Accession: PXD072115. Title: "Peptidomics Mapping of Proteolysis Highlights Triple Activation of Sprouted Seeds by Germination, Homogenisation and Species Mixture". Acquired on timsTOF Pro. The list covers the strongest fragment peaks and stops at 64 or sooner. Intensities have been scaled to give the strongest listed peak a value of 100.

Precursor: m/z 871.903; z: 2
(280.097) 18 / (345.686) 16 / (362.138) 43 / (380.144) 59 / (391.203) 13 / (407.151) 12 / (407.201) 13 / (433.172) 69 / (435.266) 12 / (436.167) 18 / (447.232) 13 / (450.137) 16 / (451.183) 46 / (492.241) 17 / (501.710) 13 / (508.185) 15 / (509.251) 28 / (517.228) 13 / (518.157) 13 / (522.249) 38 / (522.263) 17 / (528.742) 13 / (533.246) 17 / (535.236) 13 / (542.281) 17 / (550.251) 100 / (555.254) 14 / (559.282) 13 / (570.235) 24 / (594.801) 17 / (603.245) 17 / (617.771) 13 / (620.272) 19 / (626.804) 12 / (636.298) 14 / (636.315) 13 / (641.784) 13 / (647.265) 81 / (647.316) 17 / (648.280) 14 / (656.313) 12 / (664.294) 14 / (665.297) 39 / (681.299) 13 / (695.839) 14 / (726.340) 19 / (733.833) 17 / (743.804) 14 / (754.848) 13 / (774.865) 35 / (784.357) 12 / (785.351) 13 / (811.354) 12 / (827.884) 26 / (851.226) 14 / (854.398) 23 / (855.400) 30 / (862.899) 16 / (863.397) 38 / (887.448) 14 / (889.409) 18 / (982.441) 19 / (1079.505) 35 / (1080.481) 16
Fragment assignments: {"570.235": "y5+", "726.340": "y6+", "854.398": "y7+", "982.441": "y8+", "1079.505": "y9+", "380.144": "b3+", "451.183": "b4+", "550.251": "b5+", "664.294": "b6+", "889.409": "b8+", "362.138": "b3-H2O+", "433.172": "b4-H2O+", "647.265": "b6-NH3+", "774.865": "b13-H2O++", "636.298": "a6+", "862.899": "parent-H2O++", "863.397": "parent-NH3++"}
Candidates, best first:
#1 YDTAVNPQQRYETSA	very high, 99%
PTMs: none
Elemental formula: C74H111N21O28
Explained intensity: 46%
Backbone bonds with an ion: 8 of 14
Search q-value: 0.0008
Species: Cicer arietinum
Neutral mass: 1741.791 Da
Peptide ends: one end was not made by the enzyme
Order taken from the database: Y1-T3, Y11-A15